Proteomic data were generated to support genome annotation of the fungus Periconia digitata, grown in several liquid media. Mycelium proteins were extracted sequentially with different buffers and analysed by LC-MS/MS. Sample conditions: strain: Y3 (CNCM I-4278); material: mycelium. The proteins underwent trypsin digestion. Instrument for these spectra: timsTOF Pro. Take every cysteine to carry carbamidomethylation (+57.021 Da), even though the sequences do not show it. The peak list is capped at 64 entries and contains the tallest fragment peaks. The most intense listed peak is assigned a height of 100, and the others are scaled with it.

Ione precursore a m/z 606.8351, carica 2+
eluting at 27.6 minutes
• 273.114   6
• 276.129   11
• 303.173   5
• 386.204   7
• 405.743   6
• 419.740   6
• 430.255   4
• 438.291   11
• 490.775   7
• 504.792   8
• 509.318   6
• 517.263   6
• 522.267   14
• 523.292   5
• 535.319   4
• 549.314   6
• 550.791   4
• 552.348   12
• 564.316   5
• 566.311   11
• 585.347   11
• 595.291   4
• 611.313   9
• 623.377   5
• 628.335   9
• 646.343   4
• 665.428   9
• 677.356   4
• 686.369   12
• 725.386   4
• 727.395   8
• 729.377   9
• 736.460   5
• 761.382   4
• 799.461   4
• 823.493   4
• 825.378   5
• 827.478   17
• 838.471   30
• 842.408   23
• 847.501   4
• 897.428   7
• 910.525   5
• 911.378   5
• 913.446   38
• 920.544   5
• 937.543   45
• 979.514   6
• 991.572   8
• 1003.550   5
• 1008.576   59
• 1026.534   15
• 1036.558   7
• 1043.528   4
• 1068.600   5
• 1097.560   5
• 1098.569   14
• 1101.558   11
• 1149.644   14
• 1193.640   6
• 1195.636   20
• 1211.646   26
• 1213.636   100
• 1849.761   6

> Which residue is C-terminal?
W (tryptophan).

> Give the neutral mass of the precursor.
Applying (m/z − 1.00728) × 2 yields 1211.656 Da.

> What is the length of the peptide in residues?
Number of residues: 11.

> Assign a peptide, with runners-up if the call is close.
SGQINKPIVAW (prob. 0.99)

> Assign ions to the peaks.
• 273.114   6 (b(3))
• 276.129   11 (y(2))
• 303.173   5 (n/a)
• 386.204   7 (b(4))
• 405.743   6 (n/a)
• 419.740   6 (b(8)²⁺)
• 430.255   4 (n/a)
• 438.291   11 (n/a)
• 490.775   7 (n/a)
• 504.792   8 (b(10)²⁺)
• 509.318   6 (n/a)
• 517.263   6 (n/a)
• 522.267   14 (n/a)
• 523.292   5 (n/a)
• 535.319   4 (n/a)
• 549.314   6 (n/a)
• 550.791   4 (n/a)
• 552.348   12 (n/a)
• 564.316   5 (n/a)
• 566.311   11 (n/a)
• 585.347   11 (y(5))
• 595.291   4 (n/a)
• 611.313   9 (b(6)-NH3)
• 623.377   5 (n/a)
• 628.335   9 (b(6))
• 646.343   4 (n/a)
• 665.428   9 (n/a)
• 677.356   4 (n/a)
• 686.369   12 (n/a)
• 725.386   4 (b(7))
• 727.395   8 (n/a)
• 729.377   9 (n/a)
• 736.460   5 (n/a)
• 761.382   4 (n/a)
• 799.461   4 (n/a)
• 823.493   4 (n/a)
• 825.378   5 (n/a)
• 827.478   17 (y(7))
• 838.471   30 (b(8))
• 842.408   23 (n/a)
• 847.501   4 (n/a)
• 897.428   7 (n/a)
• 910.525   5 (n/a)
• 911.378   5 (n/a)
• 913.446   38 (n/a)
• 920.544   5 (n/a)
• 937.543   45 (b(9))
• 979.514   6 (n/a)
• 991.572   8 (b(10)-NH3)
• 1003.550   5 (n/a)
• 1008.576   59 (b(10))
• 1026.534   15 (n/a)
• 1036.558   7 (n/a)
• 1043.528   4 (n/a)
• 1068.600   5 (y(9))
• 1097.560   5 (n/a)
• 1098.569   14 (n/a)
• 1101.558   11 (n/a)
• 1149.644   14 (n/a)
• 1193.640   6 (n/a)
• 1195.636   20 (n/a)
• 1211.646   26 (n/a)
• 1213.636   100 (n/a)
• 1849.761   6 (n/a)